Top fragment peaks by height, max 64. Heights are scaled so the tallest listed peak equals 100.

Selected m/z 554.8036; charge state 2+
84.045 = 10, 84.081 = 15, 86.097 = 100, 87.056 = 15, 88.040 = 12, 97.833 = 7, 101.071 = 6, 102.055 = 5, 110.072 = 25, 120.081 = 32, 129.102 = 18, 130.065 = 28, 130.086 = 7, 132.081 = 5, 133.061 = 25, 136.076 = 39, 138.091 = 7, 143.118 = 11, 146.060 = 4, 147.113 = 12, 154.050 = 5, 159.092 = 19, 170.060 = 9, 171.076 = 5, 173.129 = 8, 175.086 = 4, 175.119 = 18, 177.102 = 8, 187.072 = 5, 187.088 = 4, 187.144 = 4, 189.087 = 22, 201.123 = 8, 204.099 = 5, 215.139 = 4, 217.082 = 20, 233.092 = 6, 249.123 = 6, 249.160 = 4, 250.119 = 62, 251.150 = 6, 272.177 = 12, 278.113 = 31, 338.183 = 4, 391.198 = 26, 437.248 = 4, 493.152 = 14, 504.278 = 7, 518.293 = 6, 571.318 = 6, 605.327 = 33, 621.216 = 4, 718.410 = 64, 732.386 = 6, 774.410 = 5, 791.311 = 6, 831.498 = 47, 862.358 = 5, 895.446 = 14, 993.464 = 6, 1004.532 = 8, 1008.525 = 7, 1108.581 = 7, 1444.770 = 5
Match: NYILTTIDR
Match confidence: 98%
Also possible: -
Mods: none
Molecular formula: C49H81N13O16
From protein: beta-N-acetylhexosaminidase (Fjoh_2039, A5FIA4)
Protein's organism: Flavobacterium johnsoniae
Precursor neutral mass: 1107.593 Da
Order not shown by the fragments: N1-Y2, T6-D8
Peaks accounted for: {"immonium L/I": 86.10, "a1+": 87.06, "immonium D": 88.04, "immonium Y": 136.08, "y1+": 175.12, "LT-CO internal": 187.14, "LT internal": 215.14, "a2+": 250.12, "b2+": 278.11, "b3+": 391.20, "b4+": 504.28, "b5+": 605.33, "y6+": 718.41, "y7+": 831.50}

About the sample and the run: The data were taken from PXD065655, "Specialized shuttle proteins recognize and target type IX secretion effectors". The analysed material came from Flavobacterium johnsoniae. Experimental condition: strain: CJ1827 (streptomycin-resistant derivative of ATCC 17061); material: cell lysate; medium: Casitone Yeast Extract (CYE); extract: anti-GFP co-immunoprecipitation after DSSO cross-linking. Digest: trypsin. Data acquired on Q Exactive Plus. Where isotope peaks gave a fragment's charge, it was converted to its singly charged m/z.